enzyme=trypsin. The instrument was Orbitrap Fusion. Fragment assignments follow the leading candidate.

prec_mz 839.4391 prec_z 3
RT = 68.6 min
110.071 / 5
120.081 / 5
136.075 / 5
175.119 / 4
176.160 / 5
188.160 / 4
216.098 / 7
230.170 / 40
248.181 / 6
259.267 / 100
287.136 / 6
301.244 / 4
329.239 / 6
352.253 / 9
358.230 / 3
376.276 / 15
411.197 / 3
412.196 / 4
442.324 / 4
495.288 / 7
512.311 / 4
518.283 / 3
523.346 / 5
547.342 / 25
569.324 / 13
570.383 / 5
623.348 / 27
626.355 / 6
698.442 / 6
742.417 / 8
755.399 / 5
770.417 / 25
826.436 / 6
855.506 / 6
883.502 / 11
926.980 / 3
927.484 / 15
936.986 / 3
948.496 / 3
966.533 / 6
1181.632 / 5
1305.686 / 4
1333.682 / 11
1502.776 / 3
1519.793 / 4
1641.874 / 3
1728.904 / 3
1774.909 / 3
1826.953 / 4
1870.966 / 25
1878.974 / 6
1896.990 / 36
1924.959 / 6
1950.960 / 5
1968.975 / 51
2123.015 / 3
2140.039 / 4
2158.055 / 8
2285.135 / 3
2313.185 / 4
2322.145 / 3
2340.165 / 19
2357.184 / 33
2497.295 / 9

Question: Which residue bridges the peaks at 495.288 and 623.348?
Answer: Peak-to-peak difference 128.060; matches glutamine (Q), residue mass 128.059.

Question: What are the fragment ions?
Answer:
- H immonium, 110.071
- F immonium, 120.081
- Y immonium, 136.075
- tag ion, 230.170
- b1, 358.230
- y1, 376.276
- b2, 495.288
- y2, 523.346
- b3, 623.348
- y3, 626.355
- a4, 742.417
- y4, 755.399
- b4, 770.417
- y5, 826.436
- a5, 855.506
- b5, 883.502
- y6, 927.484
- b14-H2O++, 936.986
- b6-H2O, 966.533
- b8-H2O, 1181.632
- b16-H2O, 2123.015

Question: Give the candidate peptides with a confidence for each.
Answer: {"(+229.16)-QHQFITSQYNITAECFK(+229.16)": 0.99}

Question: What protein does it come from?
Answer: Spore coat protein F-like protein YhcQ (yhcQ, P54601), residues 65 to 81.